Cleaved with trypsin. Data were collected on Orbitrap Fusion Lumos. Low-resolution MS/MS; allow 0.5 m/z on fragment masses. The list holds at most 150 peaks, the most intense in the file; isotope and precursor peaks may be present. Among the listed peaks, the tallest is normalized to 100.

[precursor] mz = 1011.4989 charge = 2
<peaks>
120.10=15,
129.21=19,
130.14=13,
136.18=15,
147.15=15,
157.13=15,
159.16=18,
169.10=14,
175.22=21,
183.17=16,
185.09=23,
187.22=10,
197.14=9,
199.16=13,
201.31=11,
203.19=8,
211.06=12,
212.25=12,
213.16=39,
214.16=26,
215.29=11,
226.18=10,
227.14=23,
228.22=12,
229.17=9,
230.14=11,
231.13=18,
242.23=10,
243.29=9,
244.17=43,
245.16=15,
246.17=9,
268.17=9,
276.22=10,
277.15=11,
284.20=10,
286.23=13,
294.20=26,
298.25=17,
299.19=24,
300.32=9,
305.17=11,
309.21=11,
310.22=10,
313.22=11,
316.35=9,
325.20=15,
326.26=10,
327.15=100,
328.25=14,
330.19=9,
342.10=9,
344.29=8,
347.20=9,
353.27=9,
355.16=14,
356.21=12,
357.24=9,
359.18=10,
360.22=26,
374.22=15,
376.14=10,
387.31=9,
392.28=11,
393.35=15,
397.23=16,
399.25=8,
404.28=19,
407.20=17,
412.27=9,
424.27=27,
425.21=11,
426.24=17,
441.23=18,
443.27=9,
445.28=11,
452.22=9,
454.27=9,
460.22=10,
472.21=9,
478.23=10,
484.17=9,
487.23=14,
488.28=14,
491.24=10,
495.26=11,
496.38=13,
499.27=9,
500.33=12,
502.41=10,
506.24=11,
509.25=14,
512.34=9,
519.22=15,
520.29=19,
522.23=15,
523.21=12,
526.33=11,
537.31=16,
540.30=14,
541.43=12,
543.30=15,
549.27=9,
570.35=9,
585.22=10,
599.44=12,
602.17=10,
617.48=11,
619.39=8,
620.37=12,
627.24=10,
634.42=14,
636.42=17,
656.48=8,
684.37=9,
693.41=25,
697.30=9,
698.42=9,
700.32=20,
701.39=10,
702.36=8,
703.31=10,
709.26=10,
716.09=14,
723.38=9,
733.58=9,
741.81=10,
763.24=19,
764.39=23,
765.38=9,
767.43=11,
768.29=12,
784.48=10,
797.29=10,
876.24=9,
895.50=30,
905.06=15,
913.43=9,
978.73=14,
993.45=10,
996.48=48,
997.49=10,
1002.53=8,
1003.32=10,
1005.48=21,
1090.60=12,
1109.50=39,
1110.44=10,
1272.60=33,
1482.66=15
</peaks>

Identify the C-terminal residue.
K (lysine).

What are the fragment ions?
- imm. F, 120.10
- imm. Y, 136.18
- y1, 147.15
- b2-NH3, 197.14
- b2, 214.16
- y2-H2O, 276.22
- y2-NH3, 277.15
- y2 or b3-NH3, 294.20
- y3, 393.35
- b4, 426.24
- b5-H2O or y4, 522.23
- b5, 540.30
- b6-NH3, 620.37
- y5, 636.42
- y6, 693.41
- y7, 764.39
- y7+i, 765.38
- y8, 895.50
- b8, 913.43
- y9, 996.48
- y9+i, 997.49
- precursor-H2O²⁺, 1002.53
- y10, 1109.50
- y10+i, 1110.44
- y11, 1272.60
- y13 or b14-H2O, 1482.66

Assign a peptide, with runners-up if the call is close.
VNPDNPIYLTMAGNEVFK - firm

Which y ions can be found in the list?
y1, y3, y5, y6, y7, y8, y9, y10 and y11.